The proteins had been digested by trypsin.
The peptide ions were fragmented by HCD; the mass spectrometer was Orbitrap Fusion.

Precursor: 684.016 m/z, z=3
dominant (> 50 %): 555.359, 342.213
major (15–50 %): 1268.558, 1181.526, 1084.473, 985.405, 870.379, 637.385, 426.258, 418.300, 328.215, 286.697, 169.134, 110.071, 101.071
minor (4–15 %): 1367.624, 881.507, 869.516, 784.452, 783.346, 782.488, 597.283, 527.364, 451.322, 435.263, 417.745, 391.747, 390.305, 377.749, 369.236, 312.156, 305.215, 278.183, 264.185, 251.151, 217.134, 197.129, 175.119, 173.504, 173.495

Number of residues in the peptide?
It contains 15 residues.

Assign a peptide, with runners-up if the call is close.
(tmtpro)-LHQVSPVDSGEYVC(cam)R
Estimated confidence: near certain
Other possibilities: nothing close

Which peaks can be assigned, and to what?
imm. Q	101.071
imm. H	110.071
internal PV-CO	169.134
y1	175.119
internal PV	197.129
b2 2+	278.183
intact tag	305.215
internal PVD	312.156
b3 2+	342.213
a1	390.305
b4 2+	391.747
b1	418.300
b5-H2O 2+	426.258
b5 2+	435.263
a2	527.364
b2	555.359
y4	597.283
b4	782.488
y6	783.346
b5	869.516
y7	870.379
y8	985.405
y9	1084.473
y10	1181.526
y11	1268.558
y12	1367.624

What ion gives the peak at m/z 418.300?
You are looking at b1 at m/z 418.300, which corresponds to the first residue (L), charge 1+.

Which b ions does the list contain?
b1, b2, b3, b4 and b5.